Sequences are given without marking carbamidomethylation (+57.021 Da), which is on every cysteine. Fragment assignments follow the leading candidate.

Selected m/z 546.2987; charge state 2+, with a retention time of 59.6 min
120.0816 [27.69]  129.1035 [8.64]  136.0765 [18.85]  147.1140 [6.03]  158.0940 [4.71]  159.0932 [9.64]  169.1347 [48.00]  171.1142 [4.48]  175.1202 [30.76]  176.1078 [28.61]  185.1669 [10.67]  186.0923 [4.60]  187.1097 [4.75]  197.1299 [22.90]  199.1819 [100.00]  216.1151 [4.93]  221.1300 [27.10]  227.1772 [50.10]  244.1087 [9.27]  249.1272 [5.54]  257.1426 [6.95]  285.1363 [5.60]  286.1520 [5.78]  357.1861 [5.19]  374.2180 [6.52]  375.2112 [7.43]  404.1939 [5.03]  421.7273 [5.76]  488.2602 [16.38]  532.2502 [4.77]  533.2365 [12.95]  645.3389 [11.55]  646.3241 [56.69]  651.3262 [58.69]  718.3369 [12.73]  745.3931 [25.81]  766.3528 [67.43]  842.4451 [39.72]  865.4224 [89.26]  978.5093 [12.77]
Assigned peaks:
- y1 +R, 175.1202
- y3 +AQ, 374.2180
- y4 +N, 488.2602
- y5 +Y, 651.3262
- y6 +D, 766.3528
- y7 +V, 865.4224
- y8 +L, 978.5093
- b2 +LL, 227.1772
- y1-NH3, 158.0940
- y2-NH3, 286.1520
- a2, 199.1819
- Y immonium, 136.0765
Ranking:
1. LLVDYNAQR: almost certain
Mods: none; Calculated mass: 1090.5771 Da; Intensity explained: 52%; Bond coverage: 7 of 8; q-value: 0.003; Order not shown by the fragments: A7-Q8

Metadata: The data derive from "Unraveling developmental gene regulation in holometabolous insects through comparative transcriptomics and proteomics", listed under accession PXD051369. The sample was taken from Bombyx mori. Conditions of this sample: material: whole animal; time: egg, freshly laid (white); stage: egg. Digestion protease: trypsin. MS/MS on Orbitrap Exploris 480, fragmentation by HCD.